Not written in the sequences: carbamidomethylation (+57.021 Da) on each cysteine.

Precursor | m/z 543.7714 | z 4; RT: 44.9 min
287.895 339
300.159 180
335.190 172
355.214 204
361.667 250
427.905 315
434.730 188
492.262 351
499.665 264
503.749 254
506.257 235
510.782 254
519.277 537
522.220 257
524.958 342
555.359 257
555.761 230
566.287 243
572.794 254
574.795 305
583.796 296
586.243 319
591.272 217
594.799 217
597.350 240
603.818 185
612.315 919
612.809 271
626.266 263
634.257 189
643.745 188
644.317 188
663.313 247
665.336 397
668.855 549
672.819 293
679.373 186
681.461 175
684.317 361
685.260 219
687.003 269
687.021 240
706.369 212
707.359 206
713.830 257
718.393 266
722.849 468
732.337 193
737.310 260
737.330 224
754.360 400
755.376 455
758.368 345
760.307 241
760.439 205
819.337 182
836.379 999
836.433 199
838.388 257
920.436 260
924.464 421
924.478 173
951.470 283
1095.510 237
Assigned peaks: y3 = 355.214, y4 = 492.262, y6 = 754.360, y8 = 924.464, y9^2+ = 519.277, y10^2+ = 583.796, y11^2+ = 612.315, y12^2+ = 668.855, y13^2+ = 718.393, b6 = 737.310, b7 = 836.379, b9^2+ = 503.749, y6-17 = 737.330, y10-18^2+ = 574.795, b7-17 = 819.337, b12-18^2+ = 644.317, b14-18^2+ = 758.368, int DKYD = 522.220
Peptide: NTDKYDVIGEIGIDFHHAK
How sure: 99%
Molecular formula: C97H146N26O31
Precursor error: -3.8 ppm
Explained intensity: 37%
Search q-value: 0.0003
Protein match: D-aminoacyl-tRNA deacylase (NEF87_003952, A0ABY6HXT0)
Neutral mass: 2171.056 Da
Residues whose order the peaks leave open: N1-D6, G12-I13, D14-F15, H17-K19

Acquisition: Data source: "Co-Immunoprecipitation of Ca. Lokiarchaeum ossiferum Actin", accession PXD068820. Sample species: Candidatus Lokiarchaeum ossiferum. Mild formaldehyde crosslinking, detergent lysis, anti-Lokiactin or IgG magnetic-bead IP; on-bead LysC/trypsin digestion, C18 StageTips; nanoLC (Aurora C18, 60 min gradient) on timsTOF HT in DDA-PASEF mode; FragPipe label-free quantification. Sample conditions: material: formaldehyde-crosslinked cell lysate; treatment: anti-Lokiactin antibody pull-down; extract: immunoprecipitation, on-bead digest. Protein digestion was performed with trypsin. Mass spectrometer: timsTOF HT.